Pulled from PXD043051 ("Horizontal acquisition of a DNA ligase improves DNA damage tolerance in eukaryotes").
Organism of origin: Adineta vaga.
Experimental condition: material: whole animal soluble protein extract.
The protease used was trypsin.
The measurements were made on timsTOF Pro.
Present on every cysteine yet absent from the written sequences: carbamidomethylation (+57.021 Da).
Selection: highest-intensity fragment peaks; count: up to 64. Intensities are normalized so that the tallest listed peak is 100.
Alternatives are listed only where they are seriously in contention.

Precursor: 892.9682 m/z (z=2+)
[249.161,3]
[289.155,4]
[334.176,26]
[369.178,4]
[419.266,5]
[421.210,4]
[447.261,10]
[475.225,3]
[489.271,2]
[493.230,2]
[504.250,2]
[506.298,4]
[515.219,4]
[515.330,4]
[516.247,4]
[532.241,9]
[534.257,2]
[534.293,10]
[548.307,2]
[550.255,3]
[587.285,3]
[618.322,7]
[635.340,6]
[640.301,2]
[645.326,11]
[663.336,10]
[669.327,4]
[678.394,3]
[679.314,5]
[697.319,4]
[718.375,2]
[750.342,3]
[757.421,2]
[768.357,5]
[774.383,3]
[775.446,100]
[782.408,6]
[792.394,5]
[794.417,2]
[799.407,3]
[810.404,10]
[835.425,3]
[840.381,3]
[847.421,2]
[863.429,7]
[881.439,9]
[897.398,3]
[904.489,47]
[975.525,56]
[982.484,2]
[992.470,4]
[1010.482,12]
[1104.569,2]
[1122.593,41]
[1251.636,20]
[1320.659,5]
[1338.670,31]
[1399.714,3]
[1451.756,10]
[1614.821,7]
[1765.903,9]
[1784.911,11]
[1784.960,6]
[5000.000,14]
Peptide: GLYLSEFAEPYNILR
Probability correct: 0.99
Next best: nothing close
Mods: none | Error: +4.1 ppm | Matched intensity: 76% | Bonds covered: 10 of 14 | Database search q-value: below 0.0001 | Residues whose order the peaks leave open: G1-L2, N12-R15
Fragment annotation: 515.33 [y(4)], 678.39 [y(5)], 775.45 [y(6)], 904.49 [y(7)], 975.53 [y(8)], 1122.59 [y(9)], 1251.64 [y(10)], 1338.67 [y(11)], 1451.76 [y(12)], 1614.82 [y(13)], 334.18 [b(3)], 447.26 [b(4)], 534.29 [b(5)], 663.34 [b(6)], 810.40 [b(7)], 881.44 [b(8)], 1010.48 [b(9)], 1320.66 [y(11)-H2O], 799.41 [y(13)-NH3^2+], 645.33 [b(6)-H2O], 792.39 [b(7)-H2O], 863.43 [b(8)-H2O], 992.47 [b(9)-H2O], 419.27 [a(4)], 506.30 [a(5)], 635.34 [a(6)], 782.41 [a(7)], 982.48 [a(9)], 493.23 [int. YLSE]